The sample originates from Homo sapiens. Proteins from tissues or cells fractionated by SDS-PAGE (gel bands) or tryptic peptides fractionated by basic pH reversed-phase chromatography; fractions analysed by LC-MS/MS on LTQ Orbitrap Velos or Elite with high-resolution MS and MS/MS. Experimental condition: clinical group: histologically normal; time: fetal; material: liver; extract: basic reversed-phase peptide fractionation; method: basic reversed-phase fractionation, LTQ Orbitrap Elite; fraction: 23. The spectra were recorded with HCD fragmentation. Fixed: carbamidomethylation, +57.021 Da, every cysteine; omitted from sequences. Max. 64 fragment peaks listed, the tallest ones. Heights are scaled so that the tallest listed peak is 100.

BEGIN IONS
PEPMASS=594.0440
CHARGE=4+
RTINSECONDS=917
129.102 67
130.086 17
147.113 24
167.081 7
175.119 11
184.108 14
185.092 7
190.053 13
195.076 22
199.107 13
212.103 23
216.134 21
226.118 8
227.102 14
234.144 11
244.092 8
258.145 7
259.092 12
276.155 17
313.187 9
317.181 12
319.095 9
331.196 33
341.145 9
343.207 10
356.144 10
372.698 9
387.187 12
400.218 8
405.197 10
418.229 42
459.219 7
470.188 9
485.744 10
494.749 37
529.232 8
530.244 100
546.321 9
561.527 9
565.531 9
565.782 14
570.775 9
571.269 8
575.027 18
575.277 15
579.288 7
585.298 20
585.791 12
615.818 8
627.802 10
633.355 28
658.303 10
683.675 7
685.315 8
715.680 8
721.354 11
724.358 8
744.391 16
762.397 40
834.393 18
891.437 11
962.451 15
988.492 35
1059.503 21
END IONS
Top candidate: NPNEESKKTDKNPEESKSPSK
Probability: 0.99
Precursor error: +0.6 ppm | Intensity explained: 64% | Backbone bonds with an ion: 12 of 20 | From protein: Lymphatic vessel endothelial hyaluronic acid receptor 1 (LYVE1, Q9Y5Y7) | Position in protein: 292-312
Fragment annotation: [(129.102, "y_1-H2O"), (130.086, "y_1-NH3"), (147.113, "y_1"), (167.081, "int. SP-H2O"), (184.108, "a_2"), (185.092, "int. SP"), (195.076, "b_2-NH3"), (199.107, "int. PE-CO"), (212.103, "b_2"), (216.134, "y_2-H2O"), (227.102, "int. PE"), (234.144, "y_2"), (244.092, "int. NE"), (259.092, "int. EE"), (313.187, "y_3-H2O"), (317.181, "y_6^2"), (331.196, "y_3"), (341.145, "int. PNE"), (356.144, "int. PEE"), (372.698, "y_7-H2O^2"), (400.218, "y_4-H2O"), (418.229, "y_4"), (459.219, "int. TDKN"), (470.188, "int. PNEE"), (485.744, "y_9-H2O^2"), (494.749, "y_9^2"), (546.321, "y_5"), (565.531, "y_20^4"), (565.782, "y_20^4 isotope"), (571.269, "int. PEESK"), (615.818, "y_11^2"), (627.802, "b_11-NH3^2"), (633.355, "y_6"), (658.303, "int. PEESKS"), (685.315, "int. PNEESK"), (721.354, "y_19^3"), (744.391, "y_7-H2O"), (762.397, "y_7"), (891.437, "y_8"), (988.492, "y_9")]